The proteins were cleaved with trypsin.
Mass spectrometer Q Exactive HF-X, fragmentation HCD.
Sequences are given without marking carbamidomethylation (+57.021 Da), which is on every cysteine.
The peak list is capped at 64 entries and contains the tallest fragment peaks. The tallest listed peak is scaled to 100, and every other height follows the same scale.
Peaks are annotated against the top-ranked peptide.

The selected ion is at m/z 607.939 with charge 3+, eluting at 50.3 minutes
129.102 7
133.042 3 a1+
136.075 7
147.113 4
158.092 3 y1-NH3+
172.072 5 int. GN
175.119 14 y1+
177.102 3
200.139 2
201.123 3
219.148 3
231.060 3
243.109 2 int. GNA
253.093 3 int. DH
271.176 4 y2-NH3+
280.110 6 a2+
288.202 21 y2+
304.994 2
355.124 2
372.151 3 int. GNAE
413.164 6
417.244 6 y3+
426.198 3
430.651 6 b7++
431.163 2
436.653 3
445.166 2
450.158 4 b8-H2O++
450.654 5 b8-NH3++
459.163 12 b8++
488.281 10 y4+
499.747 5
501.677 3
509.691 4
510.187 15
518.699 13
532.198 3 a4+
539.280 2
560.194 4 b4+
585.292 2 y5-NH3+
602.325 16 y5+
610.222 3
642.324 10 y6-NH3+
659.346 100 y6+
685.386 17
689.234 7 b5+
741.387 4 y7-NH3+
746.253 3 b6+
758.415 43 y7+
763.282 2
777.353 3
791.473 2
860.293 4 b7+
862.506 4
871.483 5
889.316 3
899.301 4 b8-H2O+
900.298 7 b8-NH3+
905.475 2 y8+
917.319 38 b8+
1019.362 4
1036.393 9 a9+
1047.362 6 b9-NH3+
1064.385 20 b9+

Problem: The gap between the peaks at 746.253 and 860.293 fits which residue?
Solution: Here the gap is 114.040, a match for asparagine (N) with its residue mass of 114.043.

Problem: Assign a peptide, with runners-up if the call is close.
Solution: CFDHEGNGFVGNAEIR (99%)

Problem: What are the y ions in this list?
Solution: y1, y2, y3, y4, y5, y6, y7 and y8.

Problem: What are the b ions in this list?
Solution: b4, b5, b6, b7, b8 and b9.

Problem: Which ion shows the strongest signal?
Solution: The ion at m/z 659.346 is y6+, corresponding to the last 6 residues (GNAEIR), charge 1+.